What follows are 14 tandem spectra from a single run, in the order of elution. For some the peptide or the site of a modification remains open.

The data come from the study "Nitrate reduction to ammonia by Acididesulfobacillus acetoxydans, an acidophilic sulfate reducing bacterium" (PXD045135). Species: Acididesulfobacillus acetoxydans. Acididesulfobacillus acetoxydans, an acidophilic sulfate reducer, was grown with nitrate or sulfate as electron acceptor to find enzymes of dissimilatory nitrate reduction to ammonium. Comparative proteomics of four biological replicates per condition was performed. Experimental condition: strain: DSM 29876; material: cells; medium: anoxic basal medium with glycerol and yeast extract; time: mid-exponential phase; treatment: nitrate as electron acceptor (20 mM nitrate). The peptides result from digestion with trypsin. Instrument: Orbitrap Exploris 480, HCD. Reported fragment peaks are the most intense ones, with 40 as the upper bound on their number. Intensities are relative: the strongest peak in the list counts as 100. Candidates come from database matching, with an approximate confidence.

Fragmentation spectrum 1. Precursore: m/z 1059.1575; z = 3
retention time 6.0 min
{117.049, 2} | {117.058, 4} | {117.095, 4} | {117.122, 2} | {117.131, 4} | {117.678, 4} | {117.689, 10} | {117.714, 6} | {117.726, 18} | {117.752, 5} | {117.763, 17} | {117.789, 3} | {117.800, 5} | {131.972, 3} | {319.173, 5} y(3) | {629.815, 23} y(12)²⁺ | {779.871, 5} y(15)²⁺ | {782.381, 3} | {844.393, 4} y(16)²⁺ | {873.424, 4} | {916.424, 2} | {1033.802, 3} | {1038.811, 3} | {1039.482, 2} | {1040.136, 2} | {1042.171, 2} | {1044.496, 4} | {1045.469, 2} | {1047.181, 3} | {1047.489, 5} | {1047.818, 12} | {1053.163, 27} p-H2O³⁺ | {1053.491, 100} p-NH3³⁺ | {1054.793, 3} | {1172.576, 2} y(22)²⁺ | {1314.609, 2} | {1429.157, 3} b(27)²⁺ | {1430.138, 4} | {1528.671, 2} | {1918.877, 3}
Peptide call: QTAEESGESGRVKEENGEPRQAGAETEGSR [60%] or something unlisted [40%]

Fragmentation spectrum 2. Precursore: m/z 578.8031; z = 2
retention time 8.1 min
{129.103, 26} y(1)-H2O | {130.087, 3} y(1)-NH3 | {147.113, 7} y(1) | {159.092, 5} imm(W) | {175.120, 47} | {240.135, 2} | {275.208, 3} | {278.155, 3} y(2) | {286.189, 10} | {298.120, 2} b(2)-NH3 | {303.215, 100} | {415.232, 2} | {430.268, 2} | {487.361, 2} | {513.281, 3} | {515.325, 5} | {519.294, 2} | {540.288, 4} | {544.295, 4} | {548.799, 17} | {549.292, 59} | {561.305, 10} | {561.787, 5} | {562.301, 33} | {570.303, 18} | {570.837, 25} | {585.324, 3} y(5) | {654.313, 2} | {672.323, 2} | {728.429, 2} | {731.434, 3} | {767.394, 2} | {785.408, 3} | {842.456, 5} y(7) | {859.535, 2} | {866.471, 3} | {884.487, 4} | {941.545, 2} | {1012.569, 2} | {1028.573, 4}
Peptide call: WQKEHGIMK [90%]

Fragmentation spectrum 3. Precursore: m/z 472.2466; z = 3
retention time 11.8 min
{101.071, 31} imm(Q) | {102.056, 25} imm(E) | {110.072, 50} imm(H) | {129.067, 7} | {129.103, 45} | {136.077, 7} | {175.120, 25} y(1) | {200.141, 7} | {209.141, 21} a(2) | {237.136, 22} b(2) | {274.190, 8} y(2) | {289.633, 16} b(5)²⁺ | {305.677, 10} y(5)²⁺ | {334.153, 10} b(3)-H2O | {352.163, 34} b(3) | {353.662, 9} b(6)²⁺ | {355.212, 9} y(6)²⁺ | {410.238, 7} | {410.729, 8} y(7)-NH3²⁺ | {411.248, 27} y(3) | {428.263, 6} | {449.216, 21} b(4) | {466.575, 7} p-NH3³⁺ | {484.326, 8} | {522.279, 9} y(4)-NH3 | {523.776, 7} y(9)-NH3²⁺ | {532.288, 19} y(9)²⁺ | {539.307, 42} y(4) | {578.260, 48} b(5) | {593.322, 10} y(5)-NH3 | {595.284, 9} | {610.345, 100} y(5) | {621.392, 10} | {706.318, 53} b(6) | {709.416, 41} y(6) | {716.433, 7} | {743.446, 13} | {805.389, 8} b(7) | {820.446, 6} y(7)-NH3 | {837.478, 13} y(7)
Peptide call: HVDPEQVAQHVR [99%]

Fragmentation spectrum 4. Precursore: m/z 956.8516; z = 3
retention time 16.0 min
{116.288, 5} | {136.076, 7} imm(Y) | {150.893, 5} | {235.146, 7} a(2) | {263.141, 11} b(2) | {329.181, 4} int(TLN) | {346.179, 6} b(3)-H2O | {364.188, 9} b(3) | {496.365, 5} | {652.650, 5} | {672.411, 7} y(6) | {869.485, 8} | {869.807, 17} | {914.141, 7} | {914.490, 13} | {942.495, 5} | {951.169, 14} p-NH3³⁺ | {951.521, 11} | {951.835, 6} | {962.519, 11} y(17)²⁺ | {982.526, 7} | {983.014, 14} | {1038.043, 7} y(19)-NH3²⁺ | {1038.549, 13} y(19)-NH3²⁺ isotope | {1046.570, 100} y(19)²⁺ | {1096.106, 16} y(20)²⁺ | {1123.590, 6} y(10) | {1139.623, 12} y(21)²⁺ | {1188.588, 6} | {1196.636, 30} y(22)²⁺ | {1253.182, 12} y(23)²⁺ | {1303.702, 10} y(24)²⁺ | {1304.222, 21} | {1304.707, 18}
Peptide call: YVTLNSVPAPHRLPAEHGQEGAQLRK [90%]

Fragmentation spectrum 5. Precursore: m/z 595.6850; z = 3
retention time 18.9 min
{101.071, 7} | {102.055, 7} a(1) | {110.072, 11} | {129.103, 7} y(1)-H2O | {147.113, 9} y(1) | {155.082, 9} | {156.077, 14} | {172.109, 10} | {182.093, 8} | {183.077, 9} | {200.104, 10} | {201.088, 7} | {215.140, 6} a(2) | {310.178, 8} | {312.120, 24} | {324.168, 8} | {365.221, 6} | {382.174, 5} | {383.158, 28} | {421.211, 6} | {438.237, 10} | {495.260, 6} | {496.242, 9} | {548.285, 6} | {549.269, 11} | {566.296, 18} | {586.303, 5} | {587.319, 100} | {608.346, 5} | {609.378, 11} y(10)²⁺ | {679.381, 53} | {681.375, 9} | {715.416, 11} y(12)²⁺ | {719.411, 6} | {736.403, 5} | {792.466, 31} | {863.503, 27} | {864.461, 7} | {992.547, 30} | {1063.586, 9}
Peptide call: EILPDPIYKNRVVTK [60%] or something unlisted [40%]
Probably mixed in: QAEALLQQYK/2 at m/z 596.33, with b(2) 200.10, y(2) 310.18, y(3) 438.24, y(4) 566.30, y(5) 679.38, y(6) 792.47, y(7) 863.50, y(8) 992.55

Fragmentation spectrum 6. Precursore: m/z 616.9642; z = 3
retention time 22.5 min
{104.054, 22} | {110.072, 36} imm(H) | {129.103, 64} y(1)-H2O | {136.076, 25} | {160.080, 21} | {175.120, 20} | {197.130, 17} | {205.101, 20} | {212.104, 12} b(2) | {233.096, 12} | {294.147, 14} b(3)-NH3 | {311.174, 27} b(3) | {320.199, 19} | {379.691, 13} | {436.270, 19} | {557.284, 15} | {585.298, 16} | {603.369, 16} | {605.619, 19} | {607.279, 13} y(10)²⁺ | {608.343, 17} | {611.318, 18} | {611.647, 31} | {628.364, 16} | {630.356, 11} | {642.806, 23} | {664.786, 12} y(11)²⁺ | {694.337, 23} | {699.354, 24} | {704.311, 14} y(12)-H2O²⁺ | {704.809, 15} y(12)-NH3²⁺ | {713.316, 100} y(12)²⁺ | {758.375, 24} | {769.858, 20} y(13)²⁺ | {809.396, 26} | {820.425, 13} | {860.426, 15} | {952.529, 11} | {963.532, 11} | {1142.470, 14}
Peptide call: NPVIPDASGHDEWFHK [90%]

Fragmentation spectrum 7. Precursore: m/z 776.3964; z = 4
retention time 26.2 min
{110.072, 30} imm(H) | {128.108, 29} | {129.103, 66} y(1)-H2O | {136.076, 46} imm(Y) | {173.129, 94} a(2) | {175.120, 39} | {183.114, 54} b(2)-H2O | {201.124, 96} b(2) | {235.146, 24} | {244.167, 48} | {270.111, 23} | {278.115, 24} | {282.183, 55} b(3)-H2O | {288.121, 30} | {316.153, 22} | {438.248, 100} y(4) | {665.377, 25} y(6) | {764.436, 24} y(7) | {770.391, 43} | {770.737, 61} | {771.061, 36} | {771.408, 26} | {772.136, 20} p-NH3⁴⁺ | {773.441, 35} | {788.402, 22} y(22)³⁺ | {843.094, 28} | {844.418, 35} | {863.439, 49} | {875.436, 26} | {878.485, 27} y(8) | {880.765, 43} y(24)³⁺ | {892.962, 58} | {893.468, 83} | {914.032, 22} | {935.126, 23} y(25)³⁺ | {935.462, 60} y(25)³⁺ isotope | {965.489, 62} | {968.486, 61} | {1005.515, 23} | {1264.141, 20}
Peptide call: VTVYNYDGGSHDFVSKDLNLNVQVPGHK [90%]

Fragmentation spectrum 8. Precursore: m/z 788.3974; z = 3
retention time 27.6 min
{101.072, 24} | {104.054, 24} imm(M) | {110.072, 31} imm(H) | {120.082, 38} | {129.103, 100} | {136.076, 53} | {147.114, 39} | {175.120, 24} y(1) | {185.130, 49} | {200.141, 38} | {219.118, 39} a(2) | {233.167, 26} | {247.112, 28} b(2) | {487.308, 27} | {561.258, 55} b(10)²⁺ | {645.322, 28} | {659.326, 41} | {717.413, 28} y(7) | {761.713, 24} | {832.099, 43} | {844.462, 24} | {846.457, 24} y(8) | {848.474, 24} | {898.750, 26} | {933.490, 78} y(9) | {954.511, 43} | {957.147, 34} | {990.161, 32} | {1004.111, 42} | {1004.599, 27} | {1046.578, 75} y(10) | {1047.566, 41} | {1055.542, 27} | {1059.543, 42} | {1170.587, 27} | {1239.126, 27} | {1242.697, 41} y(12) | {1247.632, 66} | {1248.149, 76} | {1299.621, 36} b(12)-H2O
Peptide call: M(ox)VNIAMHGHNPVLSEMVVAAAR [85%] or something unlisted [15%]

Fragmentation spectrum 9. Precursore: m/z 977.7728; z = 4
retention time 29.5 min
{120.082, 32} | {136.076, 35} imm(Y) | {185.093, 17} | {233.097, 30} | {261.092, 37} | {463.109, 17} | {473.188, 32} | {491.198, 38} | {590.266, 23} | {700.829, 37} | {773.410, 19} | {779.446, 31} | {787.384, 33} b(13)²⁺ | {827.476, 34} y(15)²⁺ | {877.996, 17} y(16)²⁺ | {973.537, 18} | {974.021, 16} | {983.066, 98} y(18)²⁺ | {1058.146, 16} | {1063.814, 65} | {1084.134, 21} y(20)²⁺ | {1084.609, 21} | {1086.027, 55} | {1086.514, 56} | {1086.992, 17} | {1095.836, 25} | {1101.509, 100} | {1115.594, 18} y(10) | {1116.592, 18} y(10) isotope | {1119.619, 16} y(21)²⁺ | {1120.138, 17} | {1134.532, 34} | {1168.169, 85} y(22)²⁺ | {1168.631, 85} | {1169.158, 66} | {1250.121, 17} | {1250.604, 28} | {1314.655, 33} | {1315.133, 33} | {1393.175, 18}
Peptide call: YGYGLDKIKEENYPATTPITPTVLKADQATLNNIR [60%] or something unlisted [40%]

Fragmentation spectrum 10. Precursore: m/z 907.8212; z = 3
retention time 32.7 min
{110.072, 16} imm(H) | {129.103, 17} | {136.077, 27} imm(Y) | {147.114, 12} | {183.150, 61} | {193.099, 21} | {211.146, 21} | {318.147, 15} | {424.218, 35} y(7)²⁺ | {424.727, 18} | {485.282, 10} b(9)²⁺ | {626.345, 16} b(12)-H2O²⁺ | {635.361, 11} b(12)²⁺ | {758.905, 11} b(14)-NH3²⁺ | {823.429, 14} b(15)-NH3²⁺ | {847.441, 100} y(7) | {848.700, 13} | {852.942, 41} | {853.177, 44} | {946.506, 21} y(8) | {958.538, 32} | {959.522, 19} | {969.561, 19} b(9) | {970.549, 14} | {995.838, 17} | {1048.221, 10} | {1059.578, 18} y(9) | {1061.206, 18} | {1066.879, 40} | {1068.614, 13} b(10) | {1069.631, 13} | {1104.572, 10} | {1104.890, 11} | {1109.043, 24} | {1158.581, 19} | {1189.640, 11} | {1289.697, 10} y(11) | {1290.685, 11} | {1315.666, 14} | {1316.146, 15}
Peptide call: EIARPFVGVVNSYTELVPGHMHLR [90%]

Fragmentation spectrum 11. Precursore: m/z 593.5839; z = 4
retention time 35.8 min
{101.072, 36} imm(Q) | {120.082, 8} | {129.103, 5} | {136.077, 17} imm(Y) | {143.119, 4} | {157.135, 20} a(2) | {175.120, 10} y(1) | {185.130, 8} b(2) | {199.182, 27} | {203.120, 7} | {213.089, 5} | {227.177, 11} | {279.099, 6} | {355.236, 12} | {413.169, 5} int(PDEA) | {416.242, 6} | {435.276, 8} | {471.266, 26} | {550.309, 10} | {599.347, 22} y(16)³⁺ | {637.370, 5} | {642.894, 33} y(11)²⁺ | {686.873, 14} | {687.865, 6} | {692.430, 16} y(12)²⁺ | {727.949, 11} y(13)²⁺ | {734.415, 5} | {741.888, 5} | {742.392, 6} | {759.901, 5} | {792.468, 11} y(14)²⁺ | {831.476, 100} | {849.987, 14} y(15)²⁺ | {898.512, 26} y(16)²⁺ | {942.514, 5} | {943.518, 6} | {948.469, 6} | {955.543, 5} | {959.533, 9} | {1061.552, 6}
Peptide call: ALYDLPDEAVSVQAVEKIVRR [90%]
Probably mixed in: LLQPALDFLR/2 at m/z 593.36, with b(2) 227.18, b(3) 355.24, y(3) 435.28, y(7) 831.48, y(8) 959.53

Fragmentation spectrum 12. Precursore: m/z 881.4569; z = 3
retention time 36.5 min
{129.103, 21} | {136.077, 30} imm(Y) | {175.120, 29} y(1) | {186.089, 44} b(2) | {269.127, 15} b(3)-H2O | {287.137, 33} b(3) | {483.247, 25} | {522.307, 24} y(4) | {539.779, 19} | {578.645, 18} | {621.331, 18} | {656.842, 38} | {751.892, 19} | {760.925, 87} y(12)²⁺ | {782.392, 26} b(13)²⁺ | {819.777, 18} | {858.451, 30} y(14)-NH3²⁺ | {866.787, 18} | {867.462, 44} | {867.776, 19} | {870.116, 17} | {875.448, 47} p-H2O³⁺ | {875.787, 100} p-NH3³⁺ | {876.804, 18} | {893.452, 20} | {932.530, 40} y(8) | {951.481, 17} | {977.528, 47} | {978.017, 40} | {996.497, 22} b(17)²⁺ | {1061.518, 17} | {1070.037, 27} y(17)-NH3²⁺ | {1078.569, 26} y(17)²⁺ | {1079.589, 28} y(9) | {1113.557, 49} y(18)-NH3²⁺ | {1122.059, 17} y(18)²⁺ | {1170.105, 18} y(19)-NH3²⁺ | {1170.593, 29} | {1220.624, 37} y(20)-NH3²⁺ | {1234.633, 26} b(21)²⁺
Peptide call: GQTLSFFEPDRERFPALELAYR [90%]

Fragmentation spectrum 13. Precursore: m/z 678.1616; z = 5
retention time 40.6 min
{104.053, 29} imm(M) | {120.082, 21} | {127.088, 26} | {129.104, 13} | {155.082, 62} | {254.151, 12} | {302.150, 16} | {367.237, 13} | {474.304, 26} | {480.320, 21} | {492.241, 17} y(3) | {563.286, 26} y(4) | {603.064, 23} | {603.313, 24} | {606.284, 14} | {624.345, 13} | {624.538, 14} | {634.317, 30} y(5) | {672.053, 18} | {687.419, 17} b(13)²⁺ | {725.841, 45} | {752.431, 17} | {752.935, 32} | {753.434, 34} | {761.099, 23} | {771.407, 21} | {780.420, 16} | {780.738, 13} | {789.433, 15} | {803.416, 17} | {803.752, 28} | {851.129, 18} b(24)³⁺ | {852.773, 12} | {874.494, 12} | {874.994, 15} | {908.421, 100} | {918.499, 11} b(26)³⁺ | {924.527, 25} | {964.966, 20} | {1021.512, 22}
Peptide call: IGKIVVAYDKTGKPITTHDLEVDGAMAAWMR [60%] or something unlisted [40%]

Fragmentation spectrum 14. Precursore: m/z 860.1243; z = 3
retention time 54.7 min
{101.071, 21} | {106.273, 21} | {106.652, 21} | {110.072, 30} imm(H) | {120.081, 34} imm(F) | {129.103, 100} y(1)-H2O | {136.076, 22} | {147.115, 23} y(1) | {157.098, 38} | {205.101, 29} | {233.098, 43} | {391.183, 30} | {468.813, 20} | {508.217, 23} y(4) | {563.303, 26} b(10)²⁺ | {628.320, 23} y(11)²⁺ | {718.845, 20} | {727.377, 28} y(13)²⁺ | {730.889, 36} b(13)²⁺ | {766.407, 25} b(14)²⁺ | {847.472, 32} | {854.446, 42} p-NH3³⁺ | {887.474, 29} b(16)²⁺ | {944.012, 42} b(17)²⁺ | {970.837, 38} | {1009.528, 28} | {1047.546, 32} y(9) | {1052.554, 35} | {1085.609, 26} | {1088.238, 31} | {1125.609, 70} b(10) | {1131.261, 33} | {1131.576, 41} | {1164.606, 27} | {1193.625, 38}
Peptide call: GRPKPVFDLDPTHALELIADMDK [90%]